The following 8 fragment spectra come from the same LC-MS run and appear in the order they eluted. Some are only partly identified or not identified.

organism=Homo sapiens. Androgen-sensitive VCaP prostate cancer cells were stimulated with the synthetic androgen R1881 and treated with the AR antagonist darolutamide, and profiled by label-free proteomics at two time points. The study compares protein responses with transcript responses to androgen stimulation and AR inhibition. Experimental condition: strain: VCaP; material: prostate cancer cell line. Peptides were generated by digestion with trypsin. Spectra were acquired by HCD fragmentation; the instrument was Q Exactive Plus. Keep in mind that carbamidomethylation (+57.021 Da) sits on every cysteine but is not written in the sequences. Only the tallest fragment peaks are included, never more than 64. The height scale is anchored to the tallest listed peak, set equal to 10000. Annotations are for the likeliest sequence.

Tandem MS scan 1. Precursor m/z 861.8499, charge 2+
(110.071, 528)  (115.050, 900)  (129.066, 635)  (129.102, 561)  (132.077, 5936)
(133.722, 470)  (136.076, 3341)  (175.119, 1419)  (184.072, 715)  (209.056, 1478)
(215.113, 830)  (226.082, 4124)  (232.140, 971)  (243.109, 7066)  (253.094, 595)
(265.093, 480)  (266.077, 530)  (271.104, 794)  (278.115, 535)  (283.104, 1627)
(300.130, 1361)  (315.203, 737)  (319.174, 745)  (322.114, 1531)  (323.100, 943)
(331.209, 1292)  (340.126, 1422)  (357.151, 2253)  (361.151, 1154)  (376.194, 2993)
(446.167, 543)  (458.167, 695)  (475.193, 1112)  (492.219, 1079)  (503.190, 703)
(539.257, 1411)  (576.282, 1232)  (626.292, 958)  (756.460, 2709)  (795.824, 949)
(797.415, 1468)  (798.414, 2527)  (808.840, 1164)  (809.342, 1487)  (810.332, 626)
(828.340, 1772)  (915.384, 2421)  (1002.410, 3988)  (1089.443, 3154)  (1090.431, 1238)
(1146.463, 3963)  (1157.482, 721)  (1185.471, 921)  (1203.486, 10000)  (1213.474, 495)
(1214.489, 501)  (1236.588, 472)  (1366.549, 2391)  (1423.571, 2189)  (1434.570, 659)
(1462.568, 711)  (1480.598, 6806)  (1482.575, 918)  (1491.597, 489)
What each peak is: y1 +R at 175.119 | y2 +G at 232.140 | y3 +S at 319.174 | y4 +G at 376.194 | y5 +Y at 539.257 | y6 +S at 626.292 | y8 +S[Formyl]S at 828.340 | y9 +S at 915.384 | y10 +S at 1002.410 | y11 +S at 1089.443 | y12 +G at 1146.463 | y13 +G at 1203.486 | y14 +Y at 1366.549 | y15 +G at 1423.571 | y16 +G at 1480.598 | b2 +NQ at 243.109 | b3 +G at 300.130 | b4 +G at 357.151 | y8-H2O at 810.332 | y13-H2O at 1185.471 | y16-H2O at 1462.568 | y17-H2O++ at 795.824 | b2-NH3 at 226.082 | b3-NH3 at 283.104 | b4-NH3 at 340.126 | b5-NH3 at 503.190 | a2 at 215.113 | internal GG at 115.050 | internal GGY at 278.115 | imm(Y) at 136.076
Ranking:
1) NQGGYGGSSSS[Formyl]SSYGSGR 40%
2) NQGGYGGSSSSS[Formyl]SYGSGR 40%
3) anything else 20%

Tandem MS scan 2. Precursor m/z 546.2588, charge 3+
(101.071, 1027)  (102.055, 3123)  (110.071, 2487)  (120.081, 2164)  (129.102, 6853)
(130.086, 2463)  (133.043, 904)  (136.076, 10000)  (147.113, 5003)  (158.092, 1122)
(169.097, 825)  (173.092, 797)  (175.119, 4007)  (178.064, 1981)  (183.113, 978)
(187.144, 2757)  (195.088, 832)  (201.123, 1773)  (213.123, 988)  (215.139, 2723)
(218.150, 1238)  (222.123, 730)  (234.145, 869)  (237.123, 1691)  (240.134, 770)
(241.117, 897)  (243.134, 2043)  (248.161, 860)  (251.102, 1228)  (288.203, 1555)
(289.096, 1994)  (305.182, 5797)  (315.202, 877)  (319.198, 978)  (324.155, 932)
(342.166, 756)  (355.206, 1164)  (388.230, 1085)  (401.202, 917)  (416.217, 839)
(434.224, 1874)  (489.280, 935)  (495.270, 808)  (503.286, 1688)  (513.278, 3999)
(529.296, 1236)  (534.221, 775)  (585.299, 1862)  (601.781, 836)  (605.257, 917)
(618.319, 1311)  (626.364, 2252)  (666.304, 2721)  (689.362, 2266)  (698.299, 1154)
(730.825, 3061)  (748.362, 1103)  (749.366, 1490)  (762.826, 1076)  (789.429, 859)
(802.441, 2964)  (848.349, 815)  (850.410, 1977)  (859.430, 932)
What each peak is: y1 +K at 147.113 | y2 +A at 218.150 | y3 +T at 319.198 | y5 +GH at 513.278 | y6 +L at 626.364 | y7 +Y at 789.429 | b4 at 534.221 | b5 +A at 605.257 | b7 +EN at 848.349 | y1-H2O at 129.102 | y1-NH3 at 130.086 | y2-NH3 at 201.123 | y5-H2O at 495.270 | b2-CH4SO at 240.134 | imm(E) at 102.055 | imm(H) at 110.071 | imm(Y) at 136.076
Ranking:
1) [Formyl]-M[Oxidation]KETAENYLGHTAK 85%
2) anything else 15%

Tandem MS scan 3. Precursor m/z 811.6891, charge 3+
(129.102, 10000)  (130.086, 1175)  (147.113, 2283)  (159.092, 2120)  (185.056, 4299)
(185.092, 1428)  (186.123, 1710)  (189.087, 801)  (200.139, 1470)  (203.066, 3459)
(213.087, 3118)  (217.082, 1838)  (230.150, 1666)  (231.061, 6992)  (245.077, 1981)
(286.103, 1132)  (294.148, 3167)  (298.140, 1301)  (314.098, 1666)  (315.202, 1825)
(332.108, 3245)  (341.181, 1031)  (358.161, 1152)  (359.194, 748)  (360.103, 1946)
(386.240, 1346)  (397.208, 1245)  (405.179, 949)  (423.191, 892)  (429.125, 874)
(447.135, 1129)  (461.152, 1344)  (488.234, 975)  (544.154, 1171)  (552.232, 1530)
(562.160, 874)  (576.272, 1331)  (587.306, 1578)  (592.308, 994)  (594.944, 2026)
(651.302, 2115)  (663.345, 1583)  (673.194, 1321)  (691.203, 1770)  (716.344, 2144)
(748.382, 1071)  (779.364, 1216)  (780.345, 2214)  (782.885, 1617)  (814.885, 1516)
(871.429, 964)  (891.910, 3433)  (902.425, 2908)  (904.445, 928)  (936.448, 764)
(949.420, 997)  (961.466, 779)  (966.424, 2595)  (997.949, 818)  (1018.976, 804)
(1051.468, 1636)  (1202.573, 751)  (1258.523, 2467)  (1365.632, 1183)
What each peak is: y1 +K at 147.113 | y2 +M[Oxidation] at 294.148 | y3 +E at 423.191 | y4 +E at 552.232 | y5 +V at 651.302 | y6 +E at 780.345 | y7 +W at 966.424 | y9++ +GK at 576.272 | y12++ +KYD at 779.364 | y13++ +A at 814.885 | y14++ +I at 871.429 | b2 +DD at 231.061 | b3 +T at 332.108 | b4 +D at 447.135 | b5 +D at 562.160 | b6 +E at 691.203 | y1-H2O at 129.102 | y1-NH3 at 130.086 | y2-CH4SO at 230.150 | y3-CH4SO at 359.194 | y3-H2O at 405.179 | y4-CH4SO at 488.234 | y5-CH4SO at 587.306 | y6-CH4SO at 716.344 | y7-CH4SO at 902.425 | y10-CH4SO at 1202.573 | y11-CH4SO at 1365.632 | y13-CH4SO++ at 782.885 | b3-H2O at 314.098 | b4-H2O at 429.125 | b5-H2O at 544.154 | b6-H2O at 673.194 | a2 at 203.066 | internal DEI at 358.161 | internal DDE at 360.103 | internal TDDE at 461.152 | imm(W) at 159.092
Ranking:
1) DDTDDEIAKYDGKWEVEEM[Oxidation]K as its M+1 isotope 99%

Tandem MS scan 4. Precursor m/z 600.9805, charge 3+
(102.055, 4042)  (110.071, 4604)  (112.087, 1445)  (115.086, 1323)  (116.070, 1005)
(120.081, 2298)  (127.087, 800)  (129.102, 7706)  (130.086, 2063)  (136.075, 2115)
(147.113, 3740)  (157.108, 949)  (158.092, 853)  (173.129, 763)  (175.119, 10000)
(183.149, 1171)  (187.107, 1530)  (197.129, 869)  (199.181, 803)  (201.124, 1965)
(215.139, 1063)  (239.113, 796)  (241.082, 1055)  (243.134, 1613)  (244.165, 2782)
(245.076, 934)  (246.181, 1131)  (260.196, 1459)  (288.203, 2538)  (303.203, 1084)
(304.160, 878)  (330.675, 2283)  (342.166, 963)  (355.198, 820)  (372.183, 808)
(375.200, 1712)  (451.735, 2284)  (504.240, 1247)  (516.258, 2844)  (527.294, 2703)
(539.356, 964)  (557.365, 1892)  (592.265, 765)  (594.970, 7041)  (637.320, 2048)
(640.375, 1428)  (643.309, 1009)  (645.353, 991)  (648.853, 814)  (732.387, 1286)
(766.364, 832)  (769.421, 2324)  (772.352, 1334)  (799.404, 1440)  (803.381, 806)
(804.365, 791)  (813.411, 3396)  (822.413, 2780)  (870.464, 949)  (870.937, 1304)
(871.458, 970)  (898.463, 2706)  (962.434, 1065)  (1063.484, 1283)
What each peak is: y1 +R at 175.119 | y2 +E at 304.160 | y3 +A at 375.200 | y4 +E at 504.240 | y5++ +R at 330.675 | y7++ +LE at 451.735 | y8++ +E at 516.258 | y10++ +IE at 637.320 | y13++ +LQE at 822.413 | b4 at 527.294 | b5 +I at 640.375 | b6 +E at 769.421 | b7 +E at 898.463 | b10++ +LER at 648.853 | b13++ +EAE at 813.411 | y1-H2O at 157.108 | y1-NH3 at 158.092 | y5-NH3 at 643.309 | y6-NH3 at 772.352 | b2-NH3++ at 127.087 | a7 at 870.464 | parent-NH3+++ at 594.970 | internal EI-CO at 215.139 | internal EI at 243.134 | imm(E) at 102.055 | imm(R-NH3) at 112.087
Ranking:
1) RLQEIEELEREAER as its M+1 isotope 99%

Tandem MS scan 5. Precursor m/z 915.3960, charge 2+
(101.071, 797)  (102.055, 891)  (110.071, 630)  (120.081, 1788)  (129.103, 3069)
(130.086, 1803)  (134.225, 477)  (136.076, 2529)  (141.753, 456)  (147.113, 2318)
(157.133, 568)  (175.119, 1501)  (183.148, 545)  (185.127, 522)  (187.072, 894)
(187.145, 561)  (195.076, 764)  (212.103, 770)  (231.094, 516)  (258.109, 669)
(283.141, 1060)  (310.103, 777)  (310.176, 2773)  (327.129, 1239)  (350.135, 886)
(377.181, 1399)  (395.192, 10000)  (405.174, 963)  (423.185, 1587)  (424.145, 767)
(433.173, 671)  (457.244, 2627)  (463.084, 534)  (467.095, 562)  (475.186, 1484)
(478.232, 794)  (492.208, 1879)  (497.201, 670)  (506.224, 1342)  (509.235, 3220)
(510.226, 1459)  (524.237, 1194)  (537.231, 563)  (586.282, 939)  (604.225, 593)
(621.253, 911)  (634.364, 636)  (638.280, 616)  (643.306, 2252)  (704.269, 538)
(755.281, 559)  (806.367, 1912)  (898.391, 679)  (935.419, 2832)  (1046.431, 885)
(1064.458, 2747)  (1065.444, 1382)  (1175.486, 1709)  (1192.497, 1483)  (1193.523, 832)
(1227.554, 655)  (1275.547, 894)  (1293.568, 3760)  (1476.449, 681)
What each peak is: y1 +K at 147.113 | y2 +Y at 310.176 | y3 +F at 457.244 | y4 +E at 586.282 | y5 +G at 643.306 | y6 +Y at 806.367 | y7 +E at 935.419 | y8 +E at 1064.458 | y9 +Q at 1192.497 | y10 +T at 1293.568 | b2 +NP at 212.103 | b3 +D at 327.129 | b4 +D[Dehydrated] at 424.145 | b5 +I at 537.231 | b6 +T at 638.280 | y1-H2O at 129.103 | y1-NH3 at 130.086 | y8-H2O at 1046.431 | y9-NH3 at 1175.486 | y10-H2O at 1275.547 | b2-NH3 at 195.076 | b3-NH3 at 310.103 | b6-NH3 at 621.253 | a5 at 509.235 | internal GE at 187.072 | internal QE at 258.109 | internal EYG at 350.135 | internal PDD[Dehydrated]I at 423.185 | internal YGEF at 497.201 | internal PDD[Dehydrated]IT at 524.237 | imm(Q) at 101.071 | imm(E) at 102.055 | imm(F) at 120.081 | imm(Y) at 136.076
Ranking:
1) NPDD[Dehydrated]ITQEEYGEFYK 85%
2) anything else 15%

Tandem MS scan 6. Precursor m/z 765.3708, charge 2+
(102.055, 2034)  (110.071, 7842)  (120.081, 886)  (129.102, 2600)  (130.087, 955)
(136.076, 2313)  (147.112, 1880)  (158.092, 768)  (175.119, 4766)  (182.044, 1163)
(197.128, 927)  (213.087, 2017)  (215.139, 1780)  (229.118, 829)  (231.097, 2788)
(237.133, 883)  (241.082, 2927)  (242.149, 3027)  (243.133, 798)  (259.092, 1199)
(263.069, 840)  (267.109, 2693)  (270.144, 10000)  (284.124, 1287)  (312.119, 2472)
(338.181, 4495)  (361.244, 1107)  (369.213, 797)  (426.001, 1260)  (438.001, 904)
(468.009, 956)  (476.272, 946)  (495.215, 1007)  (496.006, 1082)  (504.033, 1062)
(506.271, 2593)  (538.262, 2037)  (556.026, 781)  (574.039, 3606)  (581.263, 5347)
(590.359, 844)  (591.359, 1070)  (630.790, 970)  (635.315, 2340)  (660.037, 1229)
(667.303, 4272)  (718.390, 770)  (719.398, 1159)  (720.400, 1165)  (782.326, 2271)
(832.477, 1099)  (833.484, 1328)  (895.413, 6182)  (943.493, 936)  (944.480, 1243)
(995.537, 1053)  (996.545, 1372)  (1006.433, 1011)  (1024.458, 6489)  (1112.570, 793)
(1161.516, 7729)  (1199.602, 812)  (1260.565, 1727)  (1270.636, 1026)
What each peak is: y1 +R at 175.119 | y2 +Y at 338.181 | y4 +AE at 538.262 | y5 +E at 667.303 | y6 +D at 782.326 | y7 +L at 895.413 | y8 +E at 1024.458 | y9 +H at 1161.516 | y9++ at 581.263 | y10++ +V at 630.790 | b2 +[Formyl]-QL at 270.144 | b3 +V at 369.213 | b4 +H at 506.271 | b5 +E at 635.315 | y1-NH3 at 158.092 | a2 at 242.149 | internal EL-CO at 215.139 | internal LD at 229.118 | internal VH at 237.133 | internal EL at 243.133 | internal HE at 267.109 | imm(E) at 102.055 | imm(H) at 110.071 | imm(Y) at 136.076
Ranking:
1) [Formyl]-QLVHELDEAEYR 85%
2) anything else 15%

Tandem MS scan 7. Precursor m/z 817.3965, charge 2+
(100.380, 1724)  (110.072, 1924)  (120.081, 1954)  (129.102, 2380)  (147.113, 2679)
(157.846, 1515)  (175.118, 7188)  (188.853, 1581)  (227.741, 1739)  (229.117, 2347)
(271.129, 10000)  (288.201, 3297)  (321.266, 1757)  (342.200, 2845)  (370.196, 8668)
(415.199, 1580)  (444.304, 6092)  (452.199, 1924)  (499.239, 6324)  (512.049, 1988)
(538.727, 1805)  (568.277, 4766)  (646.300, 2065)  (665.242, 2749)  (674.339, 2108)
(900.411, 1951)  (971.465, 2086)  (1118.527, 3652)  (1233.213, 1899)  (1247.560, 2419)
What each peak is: y1 +R at 175.118 | y2 +L at 288.201 | y3 +R at 444.304 | y9++ at 568.277 | b2 +[Formyl]-EL at 271.129 | b3 +V at 370.196 | b4 +E at 499.239 | b5 +F at 646.300 | y7-NH3 at 900.411 | y9-NH3 at 1118.527 | y10-NH3 at 1247.560 | a3 at 342.200 | internal VE at 229.117 | imm(F) at 120.081
Ranking:
1) [Formyl]-ELVEFAQDDDRLR 90%

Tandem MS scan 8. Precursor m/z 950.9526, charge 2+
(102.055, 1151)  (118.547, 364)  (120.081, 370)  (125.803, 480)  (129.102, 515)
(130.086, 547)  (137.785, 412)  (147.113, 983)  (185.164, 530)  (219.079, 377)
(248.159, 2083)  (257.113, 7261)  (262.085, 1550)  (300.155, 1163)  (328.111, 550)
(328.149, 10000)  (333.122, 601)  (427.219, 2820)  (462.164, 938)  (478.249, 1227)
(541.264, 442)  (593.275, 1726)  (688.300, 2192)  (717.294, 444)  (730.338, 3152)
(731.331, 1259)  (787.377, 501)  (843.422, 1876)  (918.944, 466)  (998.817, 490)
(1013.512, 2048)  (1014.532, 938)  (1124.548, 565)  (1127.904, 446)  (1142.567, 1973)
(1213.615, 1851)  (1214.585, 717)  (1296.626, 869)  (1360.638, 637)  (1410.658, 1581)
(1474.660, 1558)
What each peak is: y1 +K at 147.113 | y2 +T at 248.159 | y4 +TE at 478.249 | y5 +D at 593.275 | y6 +H at 730.338 | y7 +I at 843.422 | y9 +GI at 1013.512 | y10 +E at 1142.567 | y11 +A at 1213.615 | y12 +M[Oxidation] at 1360.638 | y13 +N at 1474.660 | y14++ +V at 787.377 | b2 +[Formyl]-VE at 257.113 | b3 +A at 328.149 | b4 +V at 427.219 | b5 +N at 541.264 | b6 +M[Oxidation] at 688.300 | y1-H2O at 129.102 | y1-NH3 at 130.086 | y10-H2O at 1124.548 | a3 at 300.155 | internal M[Oxidation]A at 219.079 | internal NM[Oxidation] at 262.085 | internal NM[Oxidation]A at 333.122 | internal NM[Oxidation]AE at 462.164 | imm(E) at 102.055
Ranking:
1) [Formyl]-VEAVNM[Oxidation]AEGIIHDTETK 90%